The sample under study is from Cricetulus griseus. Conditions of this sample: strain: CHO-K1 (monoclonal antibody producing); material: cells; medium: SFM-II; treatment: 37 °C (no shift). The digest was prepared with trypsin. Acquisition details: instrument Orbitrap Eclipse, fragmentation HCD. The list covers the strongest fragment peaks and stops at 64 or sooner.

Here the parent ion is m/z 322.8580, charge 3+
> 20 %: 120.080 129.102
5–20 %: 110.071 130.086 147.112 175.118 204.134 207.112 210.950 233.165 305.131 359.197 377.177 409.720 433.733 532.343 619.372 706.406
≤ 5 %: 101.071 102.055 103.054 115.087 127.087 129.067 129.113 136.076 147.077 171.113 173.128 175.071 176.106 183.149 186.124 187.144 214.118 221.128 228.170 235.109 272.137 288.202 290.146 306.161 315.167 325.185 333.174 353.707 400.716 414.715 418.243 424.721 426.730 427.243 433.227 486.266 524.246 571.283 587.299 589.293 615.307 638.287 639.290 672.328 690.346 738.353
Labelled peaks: 120.080 -> imm F; 129.102 -> y1-H2O; 130.086 -> y1-NH3; 147.112 -> y1; 233.165 -> a2; 353.707 -> y7++; 427.243 -> y8++; 532.343 -> y5; 619.372 -> y6; 706.406 -> y7
ID: LFSSSGLKK
Match probability: 99%
Alternatives: none
Modified residues: none; Chemical formula: C44H75N11O13; Matched intensity: 47%; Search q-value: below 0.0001